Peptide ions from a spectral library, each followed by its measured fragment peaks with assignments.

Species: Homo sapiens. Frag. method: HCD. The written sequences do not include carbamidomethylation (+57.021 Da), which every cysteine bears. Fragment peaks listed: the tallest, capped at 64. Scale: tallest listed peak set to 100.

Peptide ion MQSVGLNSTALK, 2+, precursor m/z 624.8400
120.082 6
147.114 5 y1+
149.076 31
167.056 3
175.122 3
185.094 3
200.105 6
201.127 2
221.087 4
225.044 12
226.120 3
226.156 3
232.115 3 a2+
233.167 21
239.097 33
243.082 18 b2-NH3+
254.626 2
260.109 41 b2+
260.200 5 y2+
261.162 16
274.016 3
284.011 6
295.016 4
295.107 12
296.106 4
299.065 6
312.108 3
313.028 18
329.130 18 b3-H2O+
331.236 3 y3+
347.140 14 b3+
368.153 3
369.126 4
390.207 14
400.259 5
408.995 3
409.065 5
432.286 3 y4+
454.975 3
519.317 10 y5+
550.312 10 y11-H2O++
558.305 10
564.799 4
566.778 11
575.783 4
615.834 4 parent-H2O++
616.353 3
633.364 14 y6+
645.334 4
702.360 14
746.436 14 y7+
748.437 11
759.382 39
803.473 53 y8+
858.453 23
902.545 17 y9+
934.496 4
972.543 3 y10-NH3+
981.221 3
987.500 6
989.575 100 y10+
1047.581 5
1100.610 5 y11-NH3+
1220.072 3
Assignment confidence: high

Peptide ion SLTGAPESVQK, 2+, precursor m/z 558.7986
101.071 6 imm. Q
102.055 7 imm. E
120.081 16
128.107 3
129.102 14 y1-H2O+
130.086 6 y1-NH3+
131.081 3 internal-TG-CO
147.113 11 y1+
159.076 24 internal-TG
173.128 100 a2+
175.119 8
183.113 6 b2-H2O+
185.092 4
185.165 3
187.107 3 internal-SV
199.107 4 internal-PE-CO
201.123 52 b2+
212.103 4 internal-TGA-H2O
214.086 6
227.102 13 internal-PE
229.118 15
230.113 7 internal-TGA
231.113 4
240.134 6
257.161 8 y2-H2O+
258.144 14 y2-NH3+
260.197 3
275.171 12 y2+
296.124 8 internal-PES-H2O
299.135 4
299.172 4
302.170 4 b3+
314.134 11 internal-PES
341.182 6 b4-H2O+
344.187 16 y6++
363.198 10
367.197 4
374.239 6 y3+
384.223 4
385.208 4
394.211 3
395.192 8
412.180 3
412.227 5
413.202 6 internal-PESV
430.230 5 b5+
461.271 15 y4+
478.225 10
523.248 4
541.262 8 internal-PESVQ
590.314 4 y5+
593.252 14
614.351 5
624.296 3
669.351 3 y6-H2O+
676.289 9
687.366 56 y6+
740.287 5
758.405 7 y7+
815.425 14 y8+
823.357 16
887.352 5
916.474 18 y9+
952.399 3
Assignment confidence: high

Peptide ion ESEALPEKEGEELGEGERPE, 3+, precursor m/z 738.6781
102.055 62 a1+
110.072 26
120.081 35
129.102 80
130.086 14
136.076 90
143.118 16
147.113 27
171.076 20
171.113 17
173.129 24
175.119 61
185.128 19
185.164 25
187.071 24
189.088 16 a2+
190.053 18
199.072 40 b2-H2O+
199.108 26
201.087 42
201.124 45
213.087 16
215.139 20
217.082 38 b2+
227.102 26 y2-H2O+
229.117 16
231.097 14
240.136 16
241.082 15
245.076 16
245.114 20 y2+
258.145 16
304.156 14
310.103 19
318.190 14
328.113 62 b3-H2O+
346.125 15 b3+
355.197 20 internal-PEK
381.139 14
399.150 38 b4-H2O+
401.214 18 y3+
417.162 15 b4+
484.240 19 internal-PEKE
587.281 55 y5+
631.300 14
670.300 14 internal-PEKEGE
716.315 21 y6+
729.839 16 y13++
730.347 22 y13++ isotope
773.341 100 y7+
799.352 35
800.342 20
842.883 30 b16++
843.386 43 b16++ isotope
886.429 41 y8+
901.357 15
904.424 26
972.376 18
1015.472 24 y9+
1041.412 46
1043.400 15
1059.427 17
1201.531 38 y11+
1330.584 32 y12+
Assignment confidence: high

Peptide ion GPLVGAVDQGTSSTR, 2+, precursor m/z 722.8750
101.071 6 imm. Q
102.055 4
110.072 3
112.087 7 imm. R-NH3
115.087 6
120.081 9
127.087 40 a2+
129.066 6 internal-GA
129.102 32 internal-VG-CO
130.086 8
136.076 4
143.118 8 internal-AV-CO
147.113 11
155.081 100 b2+
157.097 4 internal-VG
169.097 3
171.113 8 internal-AV
172.107 3
173.092 3
175.119 24 y1+
183.149 13 internal-PL-CO
192.068 3
200.139 3
201.124 3
209.129 4
211.144 10 internal-PL
212.103 11
221.129 3
228.134 8 internal-VGA
230.113 3
240.170 27 a3+
244.093 6 internal-DQ
244.165 7
250.155 8 b3-H2O+
254.150 3
268.166 74 b3+
280.167 3
297.191 4
322.212 8
325.187 6
339.238 23 a4+
363.198 3 y3+
367.235 3 b4+
458.295 3
467.296 6
478.270 3
546.336 7
580.853 3
608.297 11 y6+
652.872 8
665.886 3
673.852 6
674.363 10
674.880 7
718.344 4 y7-H2O+
719.335 9 y7-NH3+
736.357 50 y7+
851.384 30 y8+
950.454 19 y9+
1021.487 16 y10+
1060.501 4 y11-H2O+
1061.484 3 y11-NH3+
1078.511 88 y11+
1177.580 17 y12+
Assignment confidence: high